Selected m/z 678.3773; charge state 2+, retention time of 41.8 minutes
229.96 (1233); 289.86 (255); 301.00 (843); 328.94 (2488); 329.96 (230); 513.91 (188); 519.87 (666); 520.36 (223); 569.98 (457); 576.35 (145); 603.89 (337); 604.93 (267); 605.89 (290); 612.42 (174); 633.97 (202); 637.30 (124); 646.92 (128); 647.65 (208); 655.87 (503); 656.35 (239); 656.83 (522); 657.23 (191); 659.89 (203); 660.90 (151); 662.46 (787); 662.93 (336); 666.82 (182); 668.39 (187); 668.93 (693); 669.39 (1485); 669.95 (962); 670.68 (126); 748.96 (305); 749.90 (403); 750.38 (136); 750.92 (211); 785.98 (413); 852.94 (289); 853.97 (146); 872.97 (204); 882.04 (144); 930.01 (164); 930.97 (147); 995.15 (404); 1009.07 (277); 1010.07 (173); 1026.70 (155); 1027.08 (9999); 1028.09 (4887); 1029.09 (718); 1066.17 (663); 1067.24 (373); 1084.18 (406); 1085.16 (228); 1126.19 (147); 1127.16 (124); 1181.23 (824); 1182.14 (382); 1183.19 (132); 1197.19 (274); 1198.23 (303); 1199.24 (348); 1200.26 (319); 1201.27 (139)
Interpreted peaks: [(289.86, "y2+"), (785.98, "y7+"), (872.97, "y8+"), (1027.08, "y10+"), (328.94, "b1+"), (569.98, "b4+"), (995.15, "b8+"), (1066.17, "b9+"), (1181.23, "b10+"), (1009.07, "y10-H2O+"), (301.00, "a1+"), (669.95, "prec-NH3++"), (1028.09, "y10+ M+1"), (1067.24, "b9+ M+1"), (1182.14, "b10+ M+1")]
Leading candidate: [TMT6plex]-VPGSPTNLAN[Deamidated]R
Chance of being right: 95%
Modifications: a TMT 6/10/11-plex tag on the N-terminus and deamidation on N10 | Mass error: -0.5 ppm | Share of listed intensity explained: 60% | Backbone bonds with an ion: 6 of 10 | From protein: Basement membrane-specific heparan sulfate proteoglycan core protein (HSPG2, P98160)

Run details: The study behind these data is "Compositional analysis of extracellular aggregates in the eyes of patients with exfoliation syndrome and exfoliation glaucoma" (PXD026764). The origin of the sample is Homo sapiens. Lens capsule and aqueous humor from cataract surgery patients with exfoliation syndrome or exfoliation glaucoma were compared with cataract controls using TMT proteomics. The aim was to define the composition of exfoliation material and find biomarkers. Conditions of this sample: material: lens capsule; fraction: 21% acetonitrile elution step. Digested with trypsin. Data were collected with CID fragmentation on Orbitrap Fusion. Fragment masses are of low resolution, good to about 0.5 m/z.